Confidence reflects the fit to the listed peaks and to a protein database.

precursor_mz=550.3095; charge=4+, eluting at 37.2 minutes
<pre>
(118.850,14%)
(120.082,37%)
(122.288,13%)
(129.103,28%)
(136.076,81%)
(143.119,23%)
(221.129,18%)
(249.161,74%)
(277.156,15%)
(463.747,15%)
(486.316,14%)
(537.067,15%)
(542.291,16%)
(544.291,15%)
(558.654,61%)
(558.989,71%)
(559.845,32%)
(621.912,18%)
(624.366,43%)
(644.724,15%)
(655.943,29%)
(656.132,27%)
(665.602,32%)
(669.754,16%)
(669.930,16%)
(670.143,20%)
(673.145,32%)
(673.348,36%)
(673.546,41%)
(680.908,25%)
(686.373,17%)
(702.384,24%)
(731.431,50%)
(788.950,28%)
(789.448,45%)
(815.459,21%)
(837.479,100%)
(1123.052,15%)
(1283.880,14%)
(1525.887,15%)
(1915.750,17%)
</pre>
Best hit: YIFTPDTLEFLVKGGRVSR (90%)
Chemical formula: C102H160N26O28
Explained intensity: 55%
Species: Acididesulfobacillus acetoxydans
Marked peaks:
<pre>
(118.850,14%) (unknown)
(120.082,37%) (immonium F)
(122.288,13%) (unknown)
(129.103,28%) (unknown)
(136.076,81%) (immonium Y)
(143.119,23%) (unknown)
(221.129,18%) (unknown)
(249.161,74%) (a2)
(277.156,15%) (b2)
(463.747,15%) (unknown)
(486.316,14%) (y9(2+))
(537.067,15%) (unknown)
(542.291,16%) (unknown)
(544.291,15%) (unknown)
(558.654,61%) (y15(3+))
(558.989,71%) (y15(3+) M+1)
(559.845,32%) (y10(2+))
(621.912,18%) (unknown)
(624.366,43%) (y11(2+))
(644.724,15%) (unknown)
(655.943,29%) (unknown)
(656.132,27%) (unknown)
(665.602,32%) (unknown)
(669.754,16%) (unknown)
(669.930,16%) (unknown)
(670.143,20%) (unknown)
(673.145,32%) (unknown)
(673.348,36%) (unknown)
(673.546,41%) (unknown)
(680.908,25%) (y12(2+))
(686.373,17%) (unknown)
(702.384,24%) (unknown)
(731.431,50%) (y13(2+))
(788.950,28%) (y14(2+))
(789.448,45%) (y14(2+) M+1)
(815.459,21%) (unknown)
(837.479,100%) (y15(2+))
(1123.052,15%) (unknown)
(1283.880,14%) (unknown)
(1525.887,15%) (unknown)
(1915.750,17%) (unknown)
</pre>

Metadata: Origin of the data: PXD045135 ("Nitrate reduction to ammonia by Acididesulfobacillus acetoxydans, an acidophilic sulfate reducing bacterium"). The sample under study is from Acididesulfobacillus acetoxydans. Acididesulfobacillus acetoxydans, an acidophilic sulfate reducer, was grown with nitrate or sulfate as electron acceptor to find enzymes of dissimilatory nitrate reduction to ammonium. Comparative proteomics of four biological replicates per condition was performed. Recorded for this sample: strain: DSM 29876; material: cells; medium: anoxic basal medium with glycerol and yeast extract; time: mid-exponential phase; treatment: sulfate as electron acceptor (20 mM sulfate). enzyme=trypsin. Instrument and fragmentation method: Orbitrap Exploris 480, HCD.